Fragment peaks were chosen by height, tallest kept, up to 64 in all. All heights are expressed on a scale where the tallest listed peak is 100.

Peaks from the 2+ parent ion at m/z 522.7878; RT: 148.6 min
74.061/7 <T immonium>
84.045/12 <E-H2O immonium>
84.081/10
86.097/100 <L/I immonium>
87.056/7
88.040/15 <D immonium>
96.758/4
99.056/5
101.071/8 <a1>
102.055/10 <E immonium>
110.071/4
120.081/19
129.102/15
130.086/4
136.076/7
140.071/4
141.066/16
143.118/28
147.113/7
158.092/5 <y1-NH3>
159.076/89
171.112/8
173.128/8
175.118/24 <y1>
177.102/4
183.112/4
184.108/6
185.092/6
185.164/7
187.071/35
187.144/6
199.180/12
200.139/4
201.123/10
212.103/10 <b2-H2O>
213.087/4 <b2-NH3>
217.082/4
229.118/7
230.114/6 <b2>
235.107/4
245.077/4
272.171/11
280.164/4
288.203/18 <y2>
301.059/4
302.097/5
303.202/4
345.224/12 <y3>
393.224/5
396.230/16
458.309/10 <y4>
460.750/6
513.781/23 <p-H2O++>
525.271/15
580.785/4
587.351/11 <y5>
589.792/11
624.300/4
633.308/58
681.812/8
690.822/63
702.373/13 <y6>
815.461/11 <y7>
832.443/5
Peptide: QTLDELGIR
Confidence in the match: firm, 99%
Molecular formula: C44H77N13O16
Error: -0.1 ppm
Share of listed intensity explained: 34%
Cleavages seen: 7 of 8
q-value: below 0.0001
From protein: Aminotransferase class I/classII large domain-containing protein (TRIADDRAFT_64185, B3S5P5)
Position in protein: 345-353
Residues the ladder does not order: Q1-T2

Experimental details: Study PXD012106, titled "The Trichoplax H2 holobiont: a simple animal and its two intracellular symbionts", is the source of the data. In terms of species, the sample is from Trichoplax sp. H2. The sample: material: whole animals. Proteolysis: trypsin. Acquired on Q Exactive with HCD.